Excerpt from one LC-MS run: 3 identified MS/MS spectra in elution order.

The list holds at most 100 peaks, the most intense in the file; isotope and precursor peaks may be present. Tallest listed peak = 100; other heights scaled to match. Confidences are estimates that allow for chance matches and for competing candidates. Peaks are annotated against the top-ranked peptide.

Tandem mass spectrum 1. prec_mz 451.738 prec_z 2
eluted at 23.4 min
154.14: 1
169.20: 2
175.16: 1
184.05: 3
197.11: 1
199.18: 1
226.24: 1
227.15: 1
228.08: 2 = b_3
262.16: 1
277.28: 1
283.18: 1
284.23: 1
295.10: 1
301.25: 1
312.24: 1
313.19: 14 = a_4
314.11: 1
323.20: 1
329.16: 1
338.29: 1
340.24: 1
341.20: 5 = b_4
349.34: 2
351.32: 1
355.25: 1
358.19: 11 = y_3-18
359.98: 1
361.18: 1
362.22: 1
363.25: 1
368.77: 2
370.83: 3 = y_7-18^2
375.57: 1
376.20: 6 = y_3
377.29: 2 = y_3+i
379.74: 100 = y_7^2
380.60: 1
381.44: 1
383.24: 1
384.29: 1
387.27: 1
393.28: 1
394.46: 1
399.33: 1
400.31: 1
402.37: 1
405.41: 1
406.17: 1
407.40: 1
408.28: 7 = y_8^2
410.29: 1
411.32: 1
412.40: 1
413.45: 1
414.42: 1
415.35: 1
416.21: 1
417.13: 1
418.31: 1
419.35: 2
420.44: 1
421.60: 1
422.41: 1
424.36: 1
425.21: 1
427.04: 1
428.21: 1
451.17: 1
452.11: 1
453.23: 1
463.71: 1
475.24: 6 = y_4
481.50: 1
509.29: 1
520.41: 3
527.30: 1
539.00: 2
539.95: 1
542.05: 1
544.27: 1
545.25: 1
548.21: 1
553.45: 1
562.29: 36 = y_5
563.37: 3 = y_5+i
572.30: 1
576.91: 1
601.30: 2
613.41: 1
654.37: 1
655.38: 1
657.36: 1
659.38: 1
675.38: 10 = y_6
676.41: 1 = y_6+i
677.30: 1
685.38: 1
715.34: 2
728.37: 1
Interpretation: SGT[Dehydrated]ISVNSR (90%)
Monoisotopic mass: 901.4617 Da

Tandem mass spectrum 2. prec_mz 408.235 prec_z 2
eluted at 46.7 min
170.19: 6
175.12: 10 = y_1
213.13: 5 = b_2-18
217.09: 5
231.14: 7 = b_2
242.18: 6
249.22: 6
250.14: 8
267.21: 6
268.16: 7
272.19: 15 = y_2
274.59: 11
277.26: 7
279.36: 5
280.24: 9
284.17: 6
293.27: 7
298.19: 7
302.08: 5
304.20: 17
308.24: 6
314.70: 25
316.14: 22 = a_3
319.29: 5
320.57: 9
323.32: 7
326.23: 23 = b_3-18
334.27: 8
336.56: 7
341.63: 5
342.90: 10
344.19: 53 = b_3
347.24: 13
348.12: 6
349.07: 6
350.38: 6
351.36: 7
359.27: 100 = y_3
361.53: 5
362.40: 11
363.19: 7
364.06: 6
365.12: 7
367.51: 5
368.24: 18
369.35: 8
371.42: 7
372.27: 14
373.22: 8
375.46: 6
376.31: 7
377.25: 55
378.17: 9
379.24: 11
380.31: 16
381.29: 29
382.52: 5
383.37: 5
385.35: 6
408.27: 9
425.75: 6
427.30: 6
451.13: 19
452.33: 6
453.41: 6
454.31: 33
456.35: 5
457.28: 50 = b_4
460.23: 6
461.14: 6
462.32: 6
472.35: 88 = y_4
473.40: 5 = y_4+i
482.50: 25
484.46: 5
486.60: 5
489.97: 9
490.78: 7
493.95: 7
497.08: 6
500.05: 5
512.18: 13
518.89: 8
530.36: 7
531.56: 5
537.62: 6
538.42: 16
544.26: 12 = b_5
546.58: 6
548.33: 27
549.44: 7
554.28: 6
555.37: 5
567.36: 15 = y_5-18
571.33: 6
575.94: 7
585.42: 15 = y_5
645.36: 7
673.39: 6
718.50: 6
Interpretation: [Formyl]-TTLLSPR (85%)
Monoisotopic mass: 814.4549 Da
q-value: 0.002

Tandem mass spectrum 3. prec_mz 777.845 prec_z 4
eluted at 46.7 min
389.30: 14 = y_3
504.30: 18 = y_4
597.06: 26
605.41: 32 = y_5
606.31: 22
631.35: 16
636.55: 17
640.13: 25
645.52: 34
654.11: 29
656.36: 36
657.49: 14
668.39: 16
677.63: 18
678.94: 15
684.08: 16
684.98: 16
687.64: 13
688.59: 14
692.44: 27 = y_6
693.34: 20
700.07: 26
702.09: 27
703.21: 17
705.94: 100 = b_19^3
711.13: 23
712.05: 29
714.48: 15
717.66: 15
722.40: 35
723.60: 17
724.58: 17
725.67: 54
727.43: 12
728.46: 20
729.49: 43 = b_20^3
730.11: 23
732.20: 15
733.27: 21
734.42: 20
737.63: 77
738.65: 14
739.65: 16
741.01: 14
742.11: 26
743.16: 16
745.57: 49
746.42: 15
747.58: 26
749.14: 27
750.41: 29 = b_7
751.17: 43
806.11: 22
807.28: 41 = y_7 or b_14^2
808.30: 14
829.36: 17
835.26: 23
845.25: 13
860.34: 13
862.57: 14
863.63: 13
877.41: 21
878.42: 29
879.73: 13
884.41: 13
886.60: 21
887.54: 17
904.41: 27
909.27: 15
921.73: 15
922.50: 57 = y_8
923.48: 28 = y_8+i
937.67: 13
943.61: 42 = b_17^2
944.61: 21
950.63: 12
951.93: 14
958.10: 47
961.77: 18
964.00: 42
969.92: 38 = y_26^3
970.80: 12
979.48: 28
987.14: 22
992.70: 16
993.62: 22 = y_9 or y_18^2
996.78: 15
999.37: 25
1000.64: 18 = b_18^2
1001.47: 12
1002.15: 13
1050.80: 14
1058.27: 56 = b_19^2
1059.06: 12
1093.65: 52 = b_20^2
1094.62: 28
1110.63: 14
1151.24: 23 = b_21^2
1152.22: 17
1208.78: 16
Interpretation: LSFESEGEKDFSKENSANDADDSTDTIR isolated at M+1 (98%)
Monoisotopic mass: 3106.3487 Da
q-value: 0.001

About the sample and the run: Species listed for the study: Mus musculus and Rattus norvegicus. Proteins were proteolysed with trypsin. Fragmented by CID. Fragment m/z values are accurate only to about 0.5.